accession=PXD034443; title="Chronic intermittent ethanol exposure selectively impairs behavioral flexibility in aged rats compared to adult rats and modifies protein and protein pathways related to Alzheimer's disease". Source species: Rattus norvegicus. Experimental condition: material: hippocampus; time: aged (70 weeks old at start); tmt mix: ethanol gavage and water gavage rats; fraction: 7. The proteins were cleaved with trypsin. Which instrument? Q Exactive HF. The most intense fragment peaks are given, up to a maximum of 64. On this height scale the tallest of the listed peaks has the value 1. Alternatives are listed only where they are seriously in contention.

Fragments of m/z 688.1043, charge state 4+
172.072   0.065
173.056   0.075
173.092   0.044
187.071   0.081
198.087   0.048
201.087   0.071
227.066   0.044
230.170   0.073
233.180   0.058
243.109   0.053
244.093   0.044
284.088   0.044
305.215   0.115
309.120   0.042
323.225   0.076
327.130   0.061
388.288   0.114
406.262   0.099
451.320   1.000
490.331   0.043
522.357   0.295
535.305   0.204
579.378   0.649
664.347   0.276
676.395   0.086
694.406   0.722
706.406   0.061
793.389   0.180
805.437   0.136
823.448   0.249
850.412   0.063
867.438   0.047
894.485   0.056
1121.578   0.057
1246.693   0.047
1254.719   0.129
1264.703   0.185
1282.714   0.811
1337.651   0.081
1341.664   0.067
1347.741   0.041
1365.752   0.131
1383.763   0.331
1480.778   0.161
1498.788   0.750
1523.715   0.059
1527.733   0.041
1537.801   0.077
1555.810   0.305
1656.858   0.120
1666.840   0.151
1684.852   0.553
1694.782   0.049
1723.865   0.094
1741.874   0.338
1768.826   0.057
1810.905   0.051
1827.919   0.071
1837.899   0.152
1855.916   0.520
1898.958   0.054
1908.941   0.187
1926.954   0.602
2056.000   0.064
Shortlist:
1) [TMTpro]-TEEEGK[TMTpro]TDGEGNAEDGAK[TMTpro] (99%)
Error: +0.3 ppm; Precursor neutral mass: 2748.388 Da; Residues whose order the peaks leave open: none
Assigned peaks:
| m/z | ion |
|---|---|
| 451.32 | y1 +K[TMTpro] |
| 522.36 | y2 +A |
| 579.38 | y3 +G |
| 694.41 | y4 +D |
| 823.45 | y5 +E |
| 894.49 | y6 +A |
| 406.26 | b1 +[TMTpro]-T |
| 535.31 | b2 +E |
| 664.35 | b3 +E |
| 793.39 | b4 +E |
| 850.41 | b5 +G |
| 1282.71 | b6 +K[TMTpro] |
| 1383.76 | b7 +T |
| 1498.79 | b8 +D |
| 1555.81 | b9 +G |
| 1684.85 | b10 +E |
| 1741.87 | b11 +G |
| 1855.92 | b12 +N |
| 1926.95 | b13 +A |
| 2056.00 | b14 +E |
| 676.40 | y4-H2O |
| 805.44 | y5-H2O |
| 1264.70 | b6-H2O |
| 1365.75 | b7-H2O |
| 1480.78 | b8-H2O |
| 1537.80 | b9-H2O |
| 1666.84 | b10-H2O |
| 1723.87 | b11-H2O |
| 1837.90 | b12-H2O |
| 1908.94 | b13-H2O |
| 1254.72 | a6 |
| 1656.86 | a10 |
| 1827.92 | a12 |
| 1898.96 | a13 |
| 172.07 | internal GN |
| 173.06 | internal DG |
| 173.09 | internal AE-CO |
| 187.07 | internal EG |
| 201.09 | internal AE |
| 243.11 | internal GNA |
| 244.09 | internal GEG |
| 490.33 | internal GK[TMTpro] |
| 706.41 | internal GK[TMTpro]TD |
| 305.22 | tag ion |